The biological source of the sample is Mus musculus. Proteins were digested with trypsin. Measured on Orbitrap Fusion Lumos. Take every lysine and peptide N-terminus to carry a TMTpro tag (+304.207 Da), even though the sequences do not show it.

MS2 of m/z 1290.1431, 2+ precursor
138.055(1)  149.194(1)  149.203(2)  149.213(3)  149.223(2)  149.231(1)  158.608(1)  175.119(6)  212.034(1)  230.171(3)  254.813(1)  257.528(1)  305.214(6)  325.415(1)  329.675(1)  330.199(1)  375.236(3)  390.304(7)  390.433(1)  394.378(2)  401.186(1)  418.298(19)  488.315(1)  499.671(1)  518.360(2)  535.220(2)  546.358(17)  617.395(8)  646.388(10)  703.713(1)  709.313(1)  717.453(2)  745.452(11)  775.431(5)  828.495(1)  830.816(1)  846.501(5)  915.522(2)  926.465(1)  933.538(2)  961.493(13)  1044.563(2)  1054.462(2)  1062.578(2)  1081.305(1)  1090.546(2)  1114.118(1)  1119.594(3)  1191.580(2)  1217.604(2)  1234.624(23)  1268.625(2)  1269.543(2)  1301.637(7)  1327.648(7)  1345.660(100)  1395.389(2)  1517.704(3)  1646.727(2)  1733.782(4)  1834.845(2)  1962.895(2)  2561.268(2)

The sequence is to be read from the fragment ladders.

The precursor has m/z 1290.1431 and charge 2+, which gives a neutral mass of 2578.272 Da.

The y ions, taken from the C-terminus, build up from water plus a proton (19.018):
y1 175.119: +156.101 = R
y3 375.236: +200.117 = perhaps L/I + S, or T + V (order unknown)
y4 488.315: +113.079 = L/I
y6 646.388: +158.073 = perhaps A + S, or G + T (order unknown)
y7 775.431: +129.043 = E
y 961.493: +186.062 = perhaps W, or A + D, or E + G (order unknown)
y 1090.546: +129.053 = E
y 1191.580: +101.034 = T
y 1345.660: +154.080 = perhaps G + P (order unknown)
y 1517.704: +172.044 = perhaps D + G (order unknown)
y 1733.782: +216.078 = perhaps C + L/I, or D + T, or E + S (order unknown)
y 1834.845: +101.063 = T
y 1962.895: +128.050 = Q
Subtracting the last y ion from MH+: 616.38 = a stretch of undetermined residues

We read the b series from the N-terminus, starting from a proton (1.007):
b1 418.298: +417.291 = L/I with the terminal +304.21
b2 546.358: +128.060 = Q
b3 617.395: +71.037 = A
b4 745.452: +128.057 = Q
b5 846.501: +101.049 = T
b6 933.538: +87.037 = S
b7 1062.578: +129.040 = E
b8 1119.594: +57.016 = G
b9 1234.624: +115.030 = D

What the steps support is LQAQTSEGD[154.080]TE[186.062]E[158.073]L[200.117]R; they leave the rest open. Each L may be isoleucine.

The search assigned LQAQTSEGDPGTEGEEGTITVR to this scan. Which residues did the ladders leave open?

PG accounts for the 154.080 gap (calc. 154.074).
GE accounts for the 186.062 gap (calc. 186.064).
GT accounts for the 158.073 gap (calc. 158.069).
TV accounts for the 200.117 gap (calc. 200.116).
Its calculated mass is 2578.268 Da, and the precursor gives 2578.272.

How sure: firm
Peak labels: 175.12 [y1], 305.21 [tag ion], 375.24 [y3], 390.30 [a1], 418.30 [b1], 488.32 [y4], 518.36 [a2], 546.36 [b2], 617.40 [b3], 646.39 [y6], 717.45 [a4], 745.45 [b4], 775.43 [y7], 828.50 [b5-H2O], 846.50 [b5], 915.52 [b6-H2O], 933.54 [b6], 961.49 [y9], 1044.56 [b7-H2O], 1062.58 [b7], 1090.55 [y10], 1119.59 [b8], 1191.58 [y11], 1217.60 [b9-NH3], 1234.62 [b9], 1327.65 [y13-H2O], 1345.66 [y13], 1517.70 [y15], 1733.78 [y17], 1834.85 [y18], 1962.90 [y19]